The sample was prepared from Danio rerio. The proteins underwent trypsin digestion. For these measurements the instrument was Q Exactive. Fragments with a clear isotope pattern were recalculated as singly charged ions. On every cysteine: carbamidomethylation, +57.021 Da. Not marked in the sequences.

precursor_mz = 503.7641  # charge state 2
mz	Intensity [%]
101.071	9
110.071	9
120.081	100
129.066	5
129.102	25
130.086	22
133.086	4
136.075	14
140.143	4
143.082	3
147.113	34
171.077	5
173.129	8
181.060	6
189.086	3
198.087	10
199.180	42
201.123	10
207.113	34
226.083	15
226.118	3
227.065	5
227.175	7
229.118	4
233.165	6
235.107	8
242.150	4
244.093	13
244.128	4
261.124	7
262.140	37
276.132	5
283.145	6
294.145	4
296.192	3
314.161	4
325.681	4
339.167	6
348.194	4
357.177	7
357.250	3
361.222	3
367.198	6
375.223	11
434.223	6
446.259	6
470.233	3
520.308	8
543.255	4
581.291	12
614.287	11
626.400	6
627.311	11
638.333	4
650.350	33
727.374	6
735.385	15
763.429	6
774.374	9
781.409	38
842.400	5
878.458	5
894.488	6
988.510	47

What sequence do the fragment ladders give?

The 2+ precursor ion, m/z 503.7641, has neutral mass 1005.514 Da.

The y-ion series, read from the C-terminus, with a start of 19.018 (water plus a proton):
y1 147.113: +128.095 = K
y2 262.140: +115.027 = D
y3 375.223: +113.083 = L/I
y4 446.259: +71.036 = A
y6 650.350: +204.091 = a gap that fits F + G (order open)
y7 763.429: +113.079 = L/I
y8 878.458: +115.029 = D
MH+ minus the last y ion: 128.06 = Q

b ladder as read from the N-terminus, with a proton (1.007) as the base:
b2 244.093: +243.086 = a gap that fits D + Q, or E + N, or G + W (order open)
b3 357.177: +113.084 = L/I

Sequence with mass gaps: QDL[204.091]ALDK. Each L may be isoleucine.

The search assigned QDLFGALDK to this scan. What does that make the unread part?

FG weighs 204.090, for the gap of 204.091.
Whole peptide: calculated 1005.513 Da, measured 1005.514.

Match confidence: 0.99
Assigned peaks:
a1: 101.071
F immonium: 120.081
internal GA: 129.066
y1-H2O: 129.102
y1-NH3: 130.086
y1: 147.113
internal DL-CO: 201.123
b2-H2O: 226.083
b2-NH3: 227.065
internal DL: 229.118
internal GAL: 242.150
b2: 244.093
y2-H2O: 244.128
y2: 262.140
internal FGA: 276.132
y6(2+): 325.681
b3-H2O: 339.167
b3: 357.177
y3: 375.223
y4: 446.259
b5-H2O: 543.255
b6-H2O: 614.287
y6: 650.350
b7-H2O: 727.374
y7: 763.429
b8-H2O: 842.400
y8: 878.458